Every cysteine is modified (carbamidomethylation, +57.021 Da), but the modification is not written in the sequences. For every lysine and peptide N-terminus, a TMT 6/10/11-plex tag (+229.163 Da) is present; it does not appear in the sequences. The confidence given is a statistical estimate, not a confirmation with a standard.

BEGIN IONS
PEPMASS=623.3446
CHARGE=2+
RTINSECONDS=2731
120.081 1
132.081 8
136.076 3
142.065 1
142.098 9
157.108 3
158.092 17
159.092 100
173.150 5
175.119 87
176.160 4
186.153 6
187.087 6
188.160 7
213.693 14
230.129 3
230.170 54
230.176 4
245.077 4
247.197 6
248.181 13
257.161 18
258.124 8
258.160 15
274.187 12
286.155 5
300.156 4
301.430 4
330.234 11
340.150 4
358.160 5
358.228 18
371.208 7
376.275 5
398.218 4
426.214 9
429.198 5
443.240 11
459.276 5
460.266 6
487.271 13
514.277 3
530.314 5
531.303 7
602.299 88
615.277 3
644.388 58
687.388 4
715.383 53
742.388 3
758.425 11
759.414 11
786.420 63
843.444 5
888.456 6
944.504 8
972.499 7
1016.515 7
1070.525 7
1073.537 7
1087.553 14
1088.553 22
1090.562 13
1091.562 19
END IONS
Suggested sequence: QEDLAWVR
Estimated probability: 0.99
Close rivals: -
Mass error: +2.4 ppm; Matched intensity: 78%; Organism: Mus musculus; Observed mass: 1244.675 Da
Assigned peaks: 157.108 is y(1)-18; 158.092 is y(1)-17; 159.092 is immonium W; 175.119 is y(1); 230.129 is int AW-28; 230.170 is cleaved tag; 245.077 is int ED; 257.161 is y(2)-17; 258.124 is int AW; 258.160 is int WV-28; 274.187 is y(2); 286.155 is int WV; 300.156 is int DLA; 330.234 is a(1); 340.150 is int EDL-18; 358.160 is int EDL; 358.228 is b(1); 371.208 is y(6)-18(2+); 429.198 is int EDLA; 443.240 is y(3)-17; 459.276 is a(2); 460.266 is y(3); 487.271 is b(2); 514.277 is y(4)-17; 531.303 is y(4); 602.299 is b(3); 644.388 is y(5); 687.388 is a(4); 715.383 is b(4); 742.388 is y(6)-17; 758.425 is a(5); 759.414 is y(6); 786.420 is b(5); 888.456 is y(7); 944.504 is a(6); 972.499 is b(6)

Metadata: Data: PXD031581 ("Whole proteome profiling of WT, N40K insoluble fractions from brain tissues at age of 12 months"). Organism of origin: Mus musculus. Sample conditions: run type: fraction series; material: hippocampus; time: 12 months of age; extract: RIPA-insoluble fraction (8 M urea, 2% SDS); tmt mix: wild type and N40K transgenic; fraction: 33. The digest was prepared with trypsin. Note that the data were acquired on Q Exactive HF with HCD fragmentation.